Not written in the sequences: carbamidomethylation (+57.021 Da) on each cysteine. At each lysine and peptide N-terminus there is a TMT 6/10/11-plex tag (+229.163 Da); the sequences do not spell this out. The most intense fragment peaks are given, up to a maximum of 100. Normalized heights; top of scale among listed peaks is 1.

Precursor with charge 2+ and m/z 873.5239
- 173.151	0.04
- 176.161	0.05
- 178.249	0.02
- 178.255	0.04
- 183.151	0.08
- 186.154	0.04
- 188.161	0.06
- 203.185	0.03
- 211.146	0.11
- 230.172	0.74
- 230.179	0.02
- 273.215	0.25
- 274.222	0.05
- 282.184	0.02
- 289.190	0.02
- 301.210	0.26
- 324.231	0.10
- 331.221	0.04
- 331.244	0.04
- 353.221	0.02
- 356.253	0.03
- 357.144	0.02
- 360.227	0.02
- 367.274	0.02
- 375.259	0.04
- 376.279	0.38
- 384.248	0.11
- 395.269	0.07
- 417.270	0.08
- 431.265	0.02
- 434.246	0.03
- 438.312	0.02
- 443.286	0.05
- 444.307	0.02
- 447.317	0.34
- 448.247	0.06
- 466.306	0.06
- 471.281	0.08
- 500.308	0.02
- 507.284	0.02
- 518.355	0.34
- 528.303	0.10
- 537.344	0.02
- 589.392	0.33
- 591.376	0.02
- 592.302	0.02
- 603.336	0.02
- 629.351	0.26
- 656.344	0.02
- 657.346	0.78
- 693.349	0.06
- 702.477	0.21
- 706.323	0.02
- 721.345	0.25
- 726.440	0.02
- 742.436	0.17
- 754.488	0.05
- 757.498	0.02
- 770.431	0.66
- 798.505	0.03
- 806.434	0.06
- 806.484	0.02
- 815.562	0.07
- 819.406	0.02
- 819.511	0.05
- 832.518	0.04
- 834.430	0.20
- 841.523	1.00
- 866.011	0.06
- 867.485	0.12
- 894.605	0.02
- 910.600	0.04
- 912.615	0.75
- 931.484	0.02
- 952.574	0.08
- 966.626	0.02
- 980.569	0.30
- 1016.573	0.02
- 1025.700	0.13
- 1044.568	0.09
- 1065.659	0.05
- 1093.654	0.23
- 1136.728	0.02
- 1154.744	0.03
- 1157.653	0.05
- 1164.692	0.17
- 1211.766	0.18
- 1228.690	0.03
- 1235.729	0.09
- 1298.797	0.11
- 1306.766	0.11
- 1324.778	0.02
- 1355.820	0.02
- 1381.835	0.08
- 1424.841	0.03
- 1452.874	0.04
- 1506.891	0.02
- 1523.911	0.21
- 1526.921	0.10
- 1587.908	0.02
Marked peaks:
376.279	y1 +K
447.317	y2 +A
518.355	y3 +A
589.392	y4 +A
702.477	y5 +L
815.562	y6 +L
912.615	y7 +P
1025.700	y8 +L
1154.744	y9 +E
1211.766	y10 +G
1298.797	y11 +S
301.210	b1 +A
448.247	b2 +M[Oxidation]
592.302	b4 +SG
721.345	b5 +E
834.430	b6 +L
931.484	b7 +P
1044.568	b8 +L
1157.653	b9 +L
1228.690	b10 +A
1136.728	y9-H2O
1381.835	y12-CH4SO
384.248	b2-CH4SO
471.281	b3-CH4SO
528.303	b4-CH4SO
657.346	b5-CH4SO
770.431	b6-CH4SO
867.485	b7-CH4SO
980.569	b8-CH4SO
1093.654	b9-CH4SO
1164.692	b10-CH4SO
1235.729	b11-CH4SO
1306.766	b12-CH4SO
273.215	a1
507.284	a3
693.349	a5
806.434	a6
1016.573	a8
841.523	precursor-CH4SO++
324.231	LPL internal
395.269	PLLA internal
466.306	PLLAA internal
537.344	PLLAAA internal
230.172	tag ion
ID: AM[Oxidation]SGELPLLAAAK (0.99)
PTMs: oxidation on M2; Formula: C72[13C]8H138N16[15N]2O22S; Intensity explained: 78%; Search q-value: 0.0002; Source protein: Acyl-CoA dehydrogenase domain protein (Dhaf_4530, B8FWN3); Species: Desulfitobacterium hafniense; Stretches of unproven order: none

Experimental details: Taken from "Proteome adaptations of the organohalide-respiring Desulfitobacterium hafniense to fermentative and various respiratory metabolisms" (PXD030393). Taxonomy: Desulfitobacterium hafniense DCB-2. Conditions of this sample: strain: DCB-2; material: cells; extract: OFF-Gel peptide fraction; fraction: 07. Cleavage enzyme: trypsin. Setup: Orbitrap Fusion Lumos, HCD.